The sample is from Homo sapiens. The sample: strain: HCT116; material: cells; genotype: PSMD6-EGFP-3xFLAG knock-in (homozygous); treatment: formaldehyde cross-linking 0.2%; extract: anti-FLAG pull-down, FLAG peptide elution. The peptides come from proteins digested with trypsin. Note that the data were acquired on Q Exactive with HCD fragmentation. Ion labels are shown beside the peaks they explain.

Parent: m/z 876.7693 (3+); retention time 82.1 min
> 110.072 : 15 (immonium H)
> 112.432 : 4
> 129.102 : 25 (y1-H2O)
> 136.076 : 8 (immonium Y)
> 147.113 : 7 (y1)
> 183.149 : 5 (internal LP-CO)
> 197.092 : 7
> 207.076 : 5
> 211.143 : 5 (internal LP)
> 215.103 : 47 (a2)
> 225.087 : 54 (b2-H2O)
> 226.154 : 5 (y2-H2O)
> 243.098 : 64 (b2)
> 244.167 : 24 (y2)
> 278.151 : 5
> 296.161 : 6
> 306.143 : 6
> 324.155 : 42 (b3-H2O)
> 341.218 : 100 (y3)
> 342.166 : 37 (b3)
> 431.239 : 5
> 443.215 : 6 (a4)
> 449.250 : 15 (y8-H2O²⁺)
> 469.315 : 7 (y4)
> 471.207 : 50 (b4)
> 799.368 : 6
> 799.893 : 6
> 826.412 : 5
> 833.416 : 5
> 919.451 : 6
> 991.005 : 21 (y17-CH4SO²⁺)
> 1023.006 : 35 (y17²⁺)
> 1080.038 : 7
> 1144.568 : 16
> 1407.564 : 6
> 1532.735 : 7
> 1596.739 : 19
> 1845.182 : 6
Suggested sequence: (+26)-ESVELPLTHPEYYEEM(ox)GIKPPK 0.40